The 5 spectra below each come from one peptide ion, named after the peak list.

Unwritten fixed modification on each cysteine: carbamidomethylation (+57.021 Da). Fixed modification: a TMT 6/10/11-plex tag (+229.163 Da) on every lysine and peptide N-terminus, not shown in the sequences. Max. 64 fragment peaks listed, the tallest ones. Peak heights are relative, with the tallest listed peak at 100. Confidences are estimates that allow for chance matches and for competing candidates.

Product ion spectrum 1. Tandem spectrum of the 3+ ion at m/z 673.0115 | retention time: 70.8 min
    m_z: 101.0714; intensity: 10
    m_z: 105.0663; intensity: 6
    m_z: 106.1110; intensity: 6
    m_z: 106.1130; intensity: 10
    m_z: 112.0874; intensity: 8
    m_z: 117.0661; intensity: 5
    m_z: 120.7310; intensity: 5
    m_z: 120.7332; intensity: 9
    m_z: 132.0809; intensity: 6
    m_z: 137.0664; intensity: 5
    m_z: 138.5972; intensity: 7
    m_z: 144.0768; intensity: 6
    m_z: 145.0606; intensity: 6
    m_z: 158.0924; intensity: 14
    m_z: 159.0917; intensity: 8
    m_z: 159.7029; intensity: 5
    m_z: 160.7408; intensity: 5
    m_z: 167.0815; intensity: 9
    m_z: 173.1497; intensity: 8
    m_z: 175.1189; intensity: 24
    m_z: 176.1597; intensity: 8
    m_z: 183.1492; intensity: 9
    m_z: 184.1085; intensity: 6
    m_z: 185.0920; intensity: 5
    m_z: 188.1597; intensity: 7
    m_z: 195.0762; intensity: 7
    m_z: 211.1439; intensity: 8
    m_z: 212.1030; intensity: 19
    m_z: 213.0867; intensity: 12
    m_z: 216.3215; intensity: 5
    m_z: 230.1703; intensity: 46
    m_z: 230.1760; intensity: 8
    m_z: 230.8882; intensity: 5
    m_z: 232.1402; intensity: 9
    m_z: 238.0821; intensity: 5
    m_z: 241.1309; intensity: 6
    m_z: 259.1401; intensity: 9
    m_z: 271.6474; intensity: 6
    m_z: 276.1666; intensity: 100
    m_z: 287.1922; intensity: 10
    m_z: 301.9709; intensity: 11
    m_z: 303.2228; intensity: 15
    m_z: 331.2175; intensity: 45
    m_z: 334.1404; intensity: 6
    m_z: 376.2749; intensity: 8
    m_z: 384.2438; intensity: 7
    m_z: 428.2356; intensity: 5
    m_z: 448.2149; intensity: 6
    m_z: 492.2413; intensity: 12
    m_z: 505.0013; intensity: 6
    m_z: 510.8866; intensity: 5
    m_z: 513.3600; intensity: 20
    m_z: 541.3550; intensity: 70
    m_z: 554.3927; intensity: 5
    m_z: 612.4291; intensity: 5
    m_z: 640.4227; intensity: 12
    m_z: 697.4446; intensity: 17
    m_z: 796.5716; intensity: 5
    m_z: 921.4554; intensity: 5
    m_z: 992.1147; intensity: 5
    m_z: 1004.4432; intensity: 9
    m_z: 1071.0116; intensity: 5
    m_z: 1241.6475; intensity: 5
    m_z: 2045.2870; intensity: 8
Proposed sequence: TPLVGSQTPNWDTDTR - firm, 99%
Elemental formula: C84[13C]4H138N23[15N]O30 | Bond coverage: 8 of 15 | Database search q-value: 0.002
Labelled peaks: immonium Q = 101.07; immonium R-17 = 112.09; internal GS-28 = 117.07; internal GS = 145.06; y1-17 = 158.09; immonium W = 159.09; y1 = 175.12; internal PL-28 = 183.15; internal PN-28 = 184.11; internal PL = 211.14; internal PN = 212.10; cleaved tag = 230.17; y2-17 = 259.14; y2 = 276.17; a1 = 303.22; b1 = 331.22; y4 = 492.24; a3 = 513.36; b3 = 541.36; a4 = 612.43; b4 = 640.42; b5 = 697.44; y8 = 1004.44

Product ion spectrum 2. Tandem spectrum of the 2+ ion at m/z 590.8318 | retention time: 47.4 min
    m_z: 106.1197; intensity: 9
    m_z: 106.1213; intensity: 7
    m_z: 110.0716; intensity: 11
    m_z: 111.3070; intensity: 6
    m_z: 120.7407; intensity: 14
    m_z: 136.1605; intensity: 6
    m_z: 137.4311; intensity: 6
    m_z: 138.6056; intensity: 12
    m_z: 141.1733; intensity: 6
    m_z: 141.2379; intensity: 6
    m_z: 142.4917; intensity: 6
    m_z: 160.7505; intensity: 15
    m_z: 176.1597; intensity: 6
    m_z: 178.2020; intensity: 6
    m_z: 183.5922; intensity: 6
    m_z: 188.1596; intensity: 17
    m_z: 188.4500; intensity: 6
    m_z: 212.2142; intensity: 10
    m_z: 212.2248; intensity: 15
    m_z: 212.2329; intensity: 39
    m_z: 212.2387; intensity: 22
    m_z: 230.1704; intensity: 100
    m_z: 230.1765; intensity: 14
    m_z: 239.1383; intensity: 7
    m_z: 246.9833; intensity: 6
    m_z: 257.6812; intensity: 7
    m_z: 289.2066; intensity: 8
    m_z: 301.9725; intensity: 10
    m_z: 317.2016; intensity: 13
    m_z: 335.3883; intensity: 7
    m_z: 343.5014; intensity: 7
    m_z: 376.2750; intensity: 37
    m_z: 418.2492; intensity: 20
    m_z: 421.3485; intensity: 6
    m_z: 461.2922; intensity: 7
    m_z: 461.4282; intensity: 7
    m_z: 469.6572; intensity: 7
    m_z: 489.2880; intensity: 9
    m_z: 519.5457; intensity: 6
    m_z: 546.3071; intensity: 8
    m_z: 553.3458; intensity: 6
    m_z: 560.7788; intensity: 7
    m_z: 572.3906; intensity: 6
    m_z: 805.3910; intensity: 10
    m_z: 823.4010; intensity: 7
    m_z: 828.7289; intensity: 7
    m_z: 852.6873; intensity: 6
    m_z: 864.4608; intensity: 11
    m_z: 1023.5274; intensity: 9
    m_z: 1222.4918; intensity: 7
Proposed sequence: STAGSGDK - good, 95%
Elemental formula: C43[13C]8H87N11[15N]2O18 | Bond coverage: 5 of 7 | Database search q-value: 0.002
Labelled peaks: cleaved tag = 230.17; a1 = 289.21; b1 = 317.20; y1 = 376.28; b2 = 418.25; a3 = 461.29; b3 = 489.29; b4 = 546.31; b7 = 805.39; y7 = 864.46

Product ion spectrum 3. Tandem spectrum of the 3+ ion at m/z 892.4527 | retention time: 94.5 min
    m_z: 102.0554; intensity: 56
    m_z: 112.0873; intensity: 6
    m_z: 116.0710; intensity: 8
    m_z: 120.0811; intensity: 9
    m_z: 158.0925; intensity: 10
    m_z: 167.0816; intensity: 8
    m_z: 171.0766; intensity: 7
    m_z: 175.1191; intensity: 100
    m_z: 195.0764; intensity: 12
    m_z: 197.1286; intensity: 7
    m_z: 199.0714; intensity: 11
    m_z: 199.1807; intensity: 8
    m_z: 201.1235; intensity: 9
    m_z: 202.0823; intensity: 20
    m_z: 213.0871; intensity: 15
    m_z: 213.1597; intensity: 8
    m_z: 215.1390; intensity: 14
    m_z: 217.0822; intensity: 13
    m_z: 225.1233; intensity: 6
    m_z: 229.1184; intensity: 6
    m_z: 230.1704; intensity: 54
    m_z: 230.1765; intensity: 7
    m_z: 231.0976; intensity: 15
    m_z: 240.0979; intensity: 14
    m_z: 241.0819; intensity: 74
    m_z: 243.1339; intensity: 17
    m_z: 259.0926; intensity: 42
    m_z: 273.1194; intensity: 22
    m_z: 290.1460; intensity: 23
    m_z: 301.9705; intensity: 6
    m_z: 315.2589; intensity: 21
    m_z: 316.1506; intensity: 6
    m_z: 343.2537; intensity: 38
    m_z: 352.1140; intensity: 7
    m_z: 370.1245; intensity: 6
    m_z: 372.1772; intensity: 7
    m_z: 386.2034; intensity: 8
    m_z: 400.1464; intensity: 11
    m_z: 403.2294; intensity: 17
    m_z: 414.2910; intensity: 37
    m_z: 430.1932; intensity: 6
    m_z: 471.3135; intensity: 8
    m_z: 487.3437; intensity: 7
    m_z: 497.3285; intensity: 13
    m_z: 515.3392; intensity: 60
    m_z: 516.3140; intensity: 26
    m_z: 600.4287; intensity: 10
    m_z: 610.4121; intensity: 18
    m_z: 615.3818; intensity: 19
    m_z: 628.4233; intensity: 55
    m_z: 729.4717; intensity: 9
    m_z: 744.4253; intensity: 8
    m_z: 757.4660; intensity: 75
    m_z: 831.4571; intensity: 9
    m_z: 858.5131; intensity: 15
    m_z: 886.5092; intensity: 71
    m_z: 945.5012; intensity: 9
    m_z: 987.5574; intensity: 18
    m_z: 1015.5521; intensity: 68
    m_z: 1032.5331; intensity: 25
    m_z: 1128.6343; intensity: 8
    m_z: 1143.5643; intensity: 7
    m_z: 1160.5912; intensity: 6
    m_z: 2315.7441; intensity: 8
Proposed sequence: IATLEEELEEEQSNSEVLLDR - firm, 99%
Elemental formula: C110[13C]4H188N27[15N]O45 | Bond coverage: 18 of 20 | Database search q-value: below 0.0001
Labelled peaks: immonium E = 102.06; immonium R-17 = 112.09; y1-17 = 158.09; y1 = 175.12; internal TL-18 = 197.13; internal SE-18 = 199.07; internal EV-28 = 201.12; internal SN = 202.08; internal VL = 213.16; internal TL = 215.14; internal SE = 217.08; internal LE-18 = 225.12; internal EV = 229.12; cleaved tag = 230.17; internal EE-28 = 231.10; internal EE-18 = 241.08; internal LE = 243.13; internal EE = 259.09; y2-17 = 273.12; y2 = 290.15; a1 = 315.26; internal SEV = 316.15; b1 = 343.25; internal LEE = 372.18; y3-17 = 386.20; y3 = 403.23; b2 = 414.29; internal NSEV = 430.19; a3 = 487.34; b3-18 = 497.33; b3 = 515.34; y4 = 516.31; a4 = 600.43; b4-18 = 610.41; y5 = 615.38; b4 = 628.42; a5 = 729.47; y6 = 744.43; b5 = 757.47; y7 = 831.46; a6 = 858.51; b6 = 886.51; y8 = 945.50; a7 = 987.56; b7 = 1015.55; y9 = 1032.53; b8 = 1128.63; y10-17 = 1143.56; y10 = 1160.59

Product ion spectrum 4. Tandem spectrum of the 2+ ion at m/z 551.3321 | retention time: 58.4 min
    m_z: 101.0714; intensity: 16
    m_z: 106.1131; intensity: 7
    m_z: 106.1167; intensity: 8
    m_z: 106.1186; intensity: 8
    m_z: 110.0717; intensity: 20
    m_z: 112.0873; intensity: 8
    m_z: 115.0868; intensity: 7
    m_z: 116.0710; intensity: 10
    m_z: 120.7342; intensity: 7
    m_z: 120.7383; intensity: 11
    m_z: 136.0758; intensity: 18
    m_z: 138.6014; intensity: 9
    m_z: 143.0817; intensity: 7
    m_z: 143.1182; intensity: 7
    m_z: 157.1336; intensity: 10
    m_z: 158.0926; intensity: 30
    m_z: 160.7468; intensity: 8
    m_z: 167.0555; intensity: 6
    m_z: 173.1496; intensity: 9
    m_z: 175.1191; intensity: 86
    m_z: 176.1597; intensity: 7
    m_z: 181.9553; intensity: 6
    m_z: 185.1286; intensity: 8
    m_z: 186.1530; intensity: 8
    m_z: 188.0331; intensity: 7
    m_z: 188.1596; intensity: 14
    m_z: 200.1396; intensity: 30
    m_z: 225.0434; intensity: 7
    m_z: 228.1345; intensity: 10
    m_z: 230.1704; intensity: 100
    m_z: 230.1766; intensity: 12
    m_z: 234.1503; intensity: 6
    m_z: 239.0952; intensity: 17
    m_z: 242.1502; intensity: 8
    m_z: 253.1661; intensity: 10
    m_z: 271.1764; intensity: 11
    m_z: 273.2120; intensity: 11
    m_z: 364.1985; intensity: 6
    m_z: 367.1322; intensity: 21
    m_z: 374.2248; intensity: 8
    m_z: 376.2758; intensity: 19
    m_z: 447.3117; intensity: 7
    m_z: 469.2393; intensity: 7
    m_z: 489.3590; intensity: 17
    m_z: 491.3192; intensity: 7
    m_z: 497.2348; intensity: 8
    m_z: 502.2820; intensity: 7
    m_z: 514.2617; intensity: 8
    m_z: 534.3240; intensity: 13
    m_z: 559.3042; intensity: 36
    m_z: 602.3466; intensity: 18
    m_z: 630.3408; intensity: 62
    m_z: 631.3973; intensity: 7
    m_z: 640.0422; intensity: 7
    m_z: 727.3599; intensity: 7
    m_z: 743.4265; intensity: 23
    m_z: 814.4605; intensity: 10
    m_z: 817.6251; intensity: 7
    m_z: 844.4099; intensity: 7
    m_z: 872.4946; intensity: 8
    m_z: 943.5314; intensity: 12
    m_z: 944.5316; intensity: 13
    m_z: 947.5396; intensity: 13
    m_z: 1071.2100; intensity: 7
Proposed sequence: SGQGAIAIR - firm, 99%
Elemental formula: C44[13C]4H85N14[15N]O14 | Bond coverage: 7 of 8 | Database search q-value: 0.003
Labelled peaks: immonium Q = 101.07; immonium R-17 = 112.09; y1-17 = 158.09; y1 = 175.12; cleaved tag = 230.17; internal GAI = 242.15; y2-17 = 271.18; b2 = 374.22; b3 = 502.28; b4 = 559.30; a5 = 602.35; b5 = 630.34; b6 = 743.43; b7 = 814.46

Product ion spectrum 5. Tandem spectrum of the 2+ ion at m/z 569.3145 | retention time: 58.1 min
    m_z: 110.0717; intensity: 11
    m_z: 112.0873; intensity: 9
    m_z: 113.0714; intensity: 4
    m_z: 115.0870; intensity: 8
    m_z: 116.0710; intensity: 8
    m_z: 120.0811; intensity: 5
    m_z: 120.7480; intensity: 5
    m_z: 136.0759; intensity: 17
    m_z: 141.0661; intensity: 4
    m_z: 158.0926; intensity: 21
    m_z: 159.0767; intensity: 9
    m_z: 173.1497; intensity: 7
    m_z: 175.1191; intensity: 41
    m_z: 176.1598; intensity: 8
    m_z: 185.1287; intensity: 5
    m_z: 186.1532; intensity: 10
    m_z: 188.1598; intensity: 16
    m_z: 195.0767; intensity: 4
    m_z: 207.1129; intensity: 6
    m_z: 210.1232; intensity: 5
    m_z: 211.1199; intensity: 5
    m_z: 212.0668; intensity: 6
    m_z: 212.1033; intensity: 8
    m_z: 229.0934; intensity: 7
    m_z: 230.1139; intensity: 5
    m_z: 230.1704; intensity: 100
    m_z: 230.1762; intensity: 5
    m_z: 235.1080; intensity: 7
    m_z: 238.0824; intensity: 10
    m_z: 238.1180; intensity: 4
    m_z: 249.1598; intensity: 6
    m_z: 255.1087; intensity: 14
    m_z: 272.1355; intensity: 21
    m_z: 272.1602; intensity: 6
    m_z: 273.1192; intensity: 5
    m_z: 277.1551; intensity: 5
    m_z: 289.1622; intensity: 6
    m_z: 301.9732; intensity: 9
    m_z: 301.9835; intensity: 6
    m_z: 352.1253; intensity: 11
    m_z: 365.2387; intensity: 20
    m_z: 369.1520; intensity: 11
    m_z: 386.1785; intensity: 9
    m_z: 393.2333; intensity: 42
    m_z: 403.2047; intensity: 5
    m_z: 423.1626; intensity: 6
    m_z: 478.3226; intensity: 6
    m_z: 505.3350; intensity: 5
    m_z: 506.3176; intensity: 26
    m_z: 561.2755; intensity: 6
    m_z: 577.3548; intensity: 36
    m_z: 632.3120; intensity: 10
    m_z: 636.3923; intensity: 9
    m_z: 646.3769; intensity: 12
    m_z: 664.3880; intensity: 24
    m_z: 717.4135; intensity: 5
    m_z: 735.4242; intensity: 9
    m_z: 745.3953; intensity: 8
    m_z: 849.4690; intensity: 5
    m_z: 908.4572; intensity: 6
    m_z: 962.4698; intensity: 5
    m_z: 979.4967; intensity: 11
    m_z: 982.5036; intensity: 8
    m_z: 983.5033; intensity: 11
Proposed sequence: YLASANNR - firm, 99%
Elemental formula: C46[13C]4H81N14[15N]O15 | Bond coverage: 7 of 7 | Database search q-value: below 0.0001
Labelled peaks: immonium R-17 = 112.09; immonium Y = 136.08; internal AS-18 = 141.07; y1-17 = 158.09; internal AS = 159.08; y1 = 175.12; internal LA = 185.13; internal ASA-18 = 212.10; internal NN = 229.09; internal ASA = 230.11; cleaved tag = 230.17; internal SAN-18 = 255.11; y2-17 = 272.14; internal LAS = 272.16; internal SAN = 273.12; y2 = 289.16; a1 = 365.24; y3-17 = 386.18; b1 = 393.23; y3 = 403.20; a2 = 478.32; b2 = 506.32; y5 = 561.28; b3 = 577.35; y6 = 632.31; a4 = 636.39; b4-18 = 646.38; b4 = 664.39; b5-18 = 717.41; b5 = 735.42; y7 = 745.40; b6 = 849.47

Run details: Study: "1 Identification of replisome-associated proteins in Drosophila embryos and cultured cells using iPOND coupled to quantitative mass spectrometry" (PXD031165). The origin of the sample is Drosophila melanogaster. EdU pulse (about 10 min) or thymidine chase (30 min), formaldehyde fixation, click biotinylation, streptavidin capture; trypsin digestion, TMT10plex labelling, MudPIT LC-MS/MS on Exploris 480 (embryos) or Q Exactive HF (S2 cells), Proteome Discoverer search results. Experimental condition: material: whole embryos; time: 3-5 h after egg laying (post-MZT); extract: iPOND streptavidin pull-down of EdU-labelled nascent chromatin; multiplexed conditions: EdU pulse and thymidine chase replicates. The proteins were cleaved with trypsin. Fragmentation: HCD.